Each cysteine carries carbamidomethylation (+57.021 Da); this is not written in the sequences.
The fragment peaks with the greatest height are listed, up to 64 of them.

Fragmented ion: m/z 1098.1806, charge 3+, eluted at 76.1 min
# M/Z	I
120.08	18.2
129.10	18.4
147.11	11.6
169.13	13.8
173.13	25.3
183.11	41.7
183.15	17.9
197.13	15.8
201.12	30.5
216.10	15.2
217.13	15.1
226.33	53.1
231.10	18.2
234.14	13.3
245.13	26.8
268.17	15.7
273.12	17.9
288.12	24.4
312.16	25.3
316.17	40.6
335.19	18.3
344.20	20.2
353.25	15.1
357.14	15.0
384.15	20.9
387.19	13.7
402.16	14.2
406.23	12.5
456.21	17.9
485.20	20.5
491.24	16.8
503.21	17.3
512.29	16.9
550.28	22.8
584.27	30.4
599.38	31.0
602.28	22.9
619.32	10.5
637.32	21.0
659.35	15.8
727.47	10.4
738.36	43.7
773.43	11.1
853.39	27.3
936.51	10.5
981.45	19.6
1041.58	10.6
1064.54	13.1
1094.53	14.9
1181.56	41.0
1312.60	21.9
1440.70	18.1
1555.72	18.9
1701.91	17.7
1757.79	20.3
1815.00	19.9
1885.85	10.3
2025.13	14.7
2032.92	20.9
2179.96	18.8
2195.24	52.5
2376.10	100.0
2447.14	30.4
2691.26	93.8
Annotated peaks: 147.11 (y1 +K), 234.14 (y2 +S), 335.19 (y3 +T), 406.23 (y4 +A), 550.28 (y6 +GS), 637.32 (y7 +S), 738.36 (y8 +T), 853.39 (y9 +D), 981.45 (y10 +Q), 1094.53 (y11 +L), 1181.56 (y12 +S), 1312.60 (y13 +M), 1440.70 (y14 +K), 1555.72 (y15 +D), 1757.79 (y17 +SD), 1885.85 (y18 +Q), 2032.92 (y19 +F), 2179.96 (y20 +F), 2376.10 (y22 +PV), 2447.14 (y23 +A), 2691.26 (y25 +PF), 201.12 (b2 +VT), 387.19 (b4 +EG), 602.28 (b6 +SQ), 129.10 (y1-18), 183.11 (b2-18), 312.16 (b3-18), 456.21 (b5-18), 584.27 (b6-18), 173.13 (a2), 169.13 (internal PV-28), 197.13 (internal PV), 216.10 (internal SQ), 217.13 (internal PF-28), 231.10 (internal TE), 245.13 (internal PF), 268.17 (internal APV), 273.12 (internal GSQ), 288.12 (internal TEG), 316.17 (internal PFA), 344.20 (internal PVF), 402.16 (internal EGSQ), 512.29 (internal PFAPV), 619.32 (internal PVFFQ), 659.35 (internal PFAPVF), 120.08 (Imm-F)
Candidate: VTEGSQPFAPVFFQSDDKMSLQDTSGSATSK
Conf.: high, 99%
Calculated monoisotopic mass: 3291.5242 Da; Backbone bonds with an ion: 23 of 30; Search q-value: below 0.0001; Source protein: Microtubule-associated protein 2 (Map2, P15146); Residues the ladder does not order: V1-T2, E3-G4, S5-Q6, P7-F8, P10-V11, S15-D16, G26-S27

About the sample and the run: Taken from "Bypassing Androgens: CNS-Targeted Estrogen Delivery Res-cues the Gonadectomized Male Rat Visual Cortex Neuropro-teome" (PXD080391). The sample under study is from Rattus norvegicus. Recorded for this sample: strain: Brown Norway; material: visual cortex; treatment: orchiectomy. Protein digestion was performed with trypsin. What were the spectra measured on? Orbitrap Exploris 480.